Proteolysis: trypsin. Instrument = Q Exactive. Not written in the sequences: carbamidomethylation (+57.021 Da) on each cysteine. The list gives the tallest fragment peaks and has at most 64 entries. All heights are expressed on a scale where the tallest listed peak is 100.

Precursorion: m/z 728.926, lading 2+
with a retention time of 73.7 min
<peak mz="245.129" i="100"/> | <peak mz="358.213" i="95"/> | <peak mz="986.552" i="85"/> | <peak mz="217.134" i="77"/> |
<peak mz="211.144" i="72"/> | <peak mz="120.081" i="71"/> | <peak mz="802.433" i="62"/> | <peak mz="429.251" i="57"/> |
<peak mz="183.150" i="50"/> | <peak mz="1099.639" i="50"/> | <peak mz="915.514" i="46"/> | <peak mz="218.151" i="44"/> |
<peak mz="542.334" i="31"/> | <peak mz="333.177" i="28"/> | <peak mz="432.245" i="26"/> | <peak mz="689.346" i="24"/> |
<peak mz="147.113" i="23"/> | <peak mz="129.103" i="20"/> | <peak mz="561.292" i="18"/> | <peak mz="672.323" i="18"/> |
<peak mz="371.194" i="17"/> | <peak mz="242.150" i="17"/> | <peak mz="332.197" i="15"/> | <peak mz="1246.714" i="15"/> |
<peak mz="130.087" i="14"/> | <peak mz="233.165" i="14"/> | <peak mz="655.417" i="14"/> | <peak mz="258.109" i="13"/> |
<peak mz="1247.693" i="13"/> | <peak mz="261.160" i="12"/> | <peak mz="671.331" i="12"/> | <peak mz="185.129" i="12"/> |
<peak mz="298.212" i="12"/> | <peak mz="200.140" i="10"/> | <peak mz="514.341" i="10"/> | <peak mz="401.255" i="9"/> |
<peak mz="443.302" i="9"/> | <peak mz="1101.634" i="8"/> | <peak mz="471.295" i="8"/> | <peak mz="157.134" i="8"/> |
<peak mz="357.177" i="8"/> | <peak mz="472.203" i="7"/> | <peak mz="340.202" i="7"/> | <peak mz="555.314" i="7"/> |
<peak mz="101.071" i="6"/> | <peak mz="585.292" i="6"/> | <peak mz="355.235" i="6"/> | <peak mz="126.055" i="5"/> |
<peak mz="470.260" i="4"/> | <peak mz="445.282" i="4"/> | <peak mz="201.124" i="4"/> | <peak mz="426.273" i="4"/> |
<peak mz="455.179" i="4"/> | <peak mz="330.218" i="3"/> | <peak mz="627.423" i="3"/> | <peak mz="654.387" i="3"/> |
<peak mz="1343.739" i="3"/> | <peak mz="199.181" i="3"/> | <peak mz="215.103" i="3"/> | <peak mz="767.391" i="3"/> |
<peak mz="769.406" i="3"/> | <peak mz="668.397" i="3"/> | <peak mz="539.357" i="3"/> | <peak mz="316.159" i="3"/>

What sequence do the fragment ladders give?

For the precursor at m/z 728.926 in charge state 2+, the neutral mass is 1455.837 Da.

y ladder (C-terminus first), start = water + proton (19.018):
y1 147.113: +128.095 = K
y2 218.151: +71.038 = A
y3 333.177: +115.026 = D
y4 432.245: +99.068 = V
y5 561.292: +129.047 = E
y6 689.346: +128.054 = Q
y7 802.433: +113.087 = L/I
y8 915.514: +113.081 = L/I
y9 986.552: +71.038 = A
y10 1099.639: +113.087 = L/I
y11 1246.714: +147.075 = F
What is left from the last y ion to MH+: 210.13 = a gap that could be L/I + P

The b ladder begins at 1.007 (a proton) and is read from the N-terminus:
b2 211.144: +210.137 = a gap that could be L/I + P
b3 358.213: +147.069 = F
b4 471.295: +113.082 = L/I
b5 542.334: +71.039 = A
b6 655.417: +113.083 = L/I

What the steps support is (210.137 Da)FLALLQEVDAK; they leave the rest open. L stands for leucine or isoleucine, which have the same mass.

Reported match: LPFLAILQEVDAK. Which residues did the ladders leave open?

The gap of 210.137 is LP, calculated 210.137.
Whole peptide: calculated 1455.834 Da, measured 1455.837.

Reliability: 99%
What each peak is:
147.113 → y_1
218.151 → y_2
333.177 → y_3
432.245 → y_4
561.292 → y_5
689.346 → y_6
802.433 → y_7
915.514 → y_8
986.552 → y_9
1099.639 → y_10
1246.714 → y_11
211.144 → b_2
358.213 → b_3
471.295 → b_4
542.334 → b_5
655.417 → b_6
129.103 → y_1-H2O
130.087 → y_1-NH3
200.140 → y_2-H2O
201.124 → y_2-NH3
671.331 → y_6-H2O
672.323 → y_6-NH3
340.202 → b_3-H2O
183.150 → a_2
330.218 → a_3
443.302 → a_4
514.341 → a_5
627.423 → a_6
157.134 → internal-LA-CO
185.129 → internal-LA
215.103 → internal-VD
217.134 → internal-PF-CO
233.165 → internal-FL-CO
242.150 → internal-LQ
245.129 → internal-PF
258.109 → internal-QE
261.160 → internal-FL
298.212 → internal-LAI
332.197 → internal-FLA
355.235 → internal-ILQ
357.177 → internal-QEV
371.194 → internal-LQE
426.273 → internal-AILQ
429.251 → internal-PFLA
445.282 → internal-FLAI
470.260 → internal-LQEV
472.203 → internal-QEVD
101.071 → Imm-Q
120.081 → Imm-F